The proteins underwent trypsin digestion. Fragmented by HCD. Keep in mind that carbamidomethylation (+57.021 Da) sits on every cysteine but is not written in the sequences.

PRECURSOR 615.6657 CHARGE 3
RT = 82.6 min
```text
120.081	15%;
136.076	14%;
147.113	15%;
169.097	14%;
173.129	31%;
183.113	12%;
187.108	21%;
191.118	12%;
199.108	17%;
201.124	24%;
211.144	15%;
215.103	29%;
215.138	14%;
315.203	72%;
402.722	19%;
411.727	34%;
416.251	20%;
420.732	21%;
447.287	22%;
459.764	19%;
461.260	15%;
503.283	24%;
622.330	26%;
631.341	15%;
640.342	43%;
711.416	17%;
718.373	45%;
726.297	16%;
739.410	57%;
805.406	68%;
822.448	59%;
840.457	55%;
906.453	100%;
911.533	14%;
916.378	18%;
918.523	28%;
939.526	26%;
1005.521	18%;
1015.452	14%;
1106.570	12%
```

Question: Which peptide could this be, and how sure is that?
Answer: ESRPGLVTVTSSQSTPAK
Confidence: very strong, 99%

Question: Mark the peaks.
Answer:
147.11 → y1+
169.10 → internal PA
199.11 → internal TP
201.12 → y2-NH3+
315.20 → y3+
411.73 → b8-H2O++
416.25 → y4+
420.73 → b8++
461.26 → b9-H2O++
503.28 → y5+
622.33 → b6-H2O+
631.34 → y6+
640.34 → b6+
711.42 → a7+
718.37 → y7+
739.41 → b7+
805.41 → y8+
822.45 → b8-H2O+
840.46 → b8+
906.45 → y9+
911.53 → a9+
939.53 → b9+
1005.52 → y10+
1106.57 → y11+

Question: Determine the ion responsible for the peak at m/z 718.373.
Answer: The ion y7+ accounts for m/z 718.373: the last 7 residues (SQSTPAK), charge 1+.

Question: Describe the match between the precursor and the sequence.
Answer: m/z (calc) = 615.6619; error = +6.1 ppm.

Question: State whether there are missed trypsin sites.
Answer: No missed sites.

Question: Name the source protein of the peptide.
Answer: Denticleless protein homolog (DTL, Q9NZJ0), residues 415 to 432.